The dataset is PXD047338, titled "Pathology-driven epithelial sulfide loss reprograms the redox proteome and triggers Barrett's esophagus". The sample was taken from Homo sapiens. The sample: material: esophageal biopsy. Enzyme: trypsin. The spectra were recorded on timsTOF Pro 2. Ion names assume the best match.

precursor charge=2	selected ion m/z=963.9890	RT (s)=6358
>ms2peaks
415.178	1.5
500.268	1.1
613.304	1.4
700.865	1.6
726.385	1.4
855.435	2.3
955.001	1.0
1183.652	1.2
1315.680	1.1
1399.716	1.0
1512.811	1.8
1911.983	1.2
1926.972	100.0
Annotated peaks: 415.18 -> b4; 613.30 -> y4; 726.39 -> y5; 855.44 -> y6; 955.00 -> parent-H2O++; 1183.65 -> y9; 1399.72 -> y11; 1512.81 -> y12; 1926.97 -> parent
Candidates:
1. ALDDISESIKELQFYR: 90%
Mods: none; Formula: C86H135N21O29; Theoretical neutral mass: 1925.9735 Da; Cleavages seen: 6 of 15; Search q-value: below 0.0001; Protein: Oligoribonuclease, mitochondrial (REXO2, Q9Y3B8); Protein's organism: Homo sapiens; Order taken from the database: A1-D4, S6-E7, S8-K10, Q13-R16